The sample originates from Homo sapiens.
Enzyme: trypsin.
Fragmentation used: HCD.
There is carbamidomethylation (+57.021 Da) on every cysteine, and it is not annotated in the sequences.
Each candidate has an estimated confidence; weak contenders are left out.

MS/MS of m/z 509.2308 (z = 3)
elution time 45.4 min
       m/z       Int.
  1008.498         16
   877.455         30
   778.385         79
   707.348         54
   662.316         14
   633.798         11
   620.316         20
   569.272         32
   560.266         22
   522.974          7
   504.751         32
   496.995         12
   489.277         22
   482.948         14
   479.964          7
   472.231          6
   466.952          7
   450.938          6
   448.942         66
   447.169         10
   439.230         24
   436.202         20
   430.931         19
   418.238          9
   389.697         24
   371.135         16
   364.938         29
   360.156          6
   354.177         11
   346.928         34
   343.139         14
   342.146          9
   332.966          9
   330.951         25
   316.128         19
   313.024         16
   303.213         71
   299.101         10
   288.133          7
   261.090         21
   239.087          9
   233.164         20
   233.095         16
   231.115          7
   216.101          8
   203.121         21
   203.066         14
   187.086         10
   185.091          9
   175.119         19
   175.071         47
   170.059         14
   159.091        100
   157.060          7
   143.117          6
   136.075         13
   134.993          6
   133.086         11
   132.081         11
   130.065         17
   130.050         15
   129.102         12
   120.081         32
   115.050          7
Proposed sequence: DSWEMVASMADKR (confidence 0.99)
Formula: C63H100N18O22S2
Theoretical neutral mass: 1524.6701 Da
Error: +0.3 ppm
Intensity explained: 60%
Source protein: Kelch-like protein 28 (KLHL28, Q9NXS3)
Location: 457-469
Neutral mass: 1524.671 Da
Peak annotations: imm. W = 159.091 | a2 = 175.071 | y1 = 175.119 | b2 = 203.066 | internal-MV-CO = 203.121 | internal-MV = 231.115 | internal-EM-CO = 233.095 | internal-EM = 261.090 | internal-WE-CO = 288.133 | y2 = 303.213 | internal-WE = 316.128 | internal-EMV-H2O = 342.146 | y6^2+ = 354.177 | internal-EMV = 360.156 | b3-H2O = 371.135 | y7^2+ = 389.697 | y3 = 418.238 | y8^2+ = 439.230 | internal-WEM = 447.169 | y4 = 489.277 | y9^2+ = 504.751 | y10-H2O^2+ = 560.266 | y10^2+ = 569.272 | y5 = 620.316 | y11^2+ = 662.316 | y6 = 707.348 | y7 = 778.385 | y8 = 877.455 | y9 = 1008.498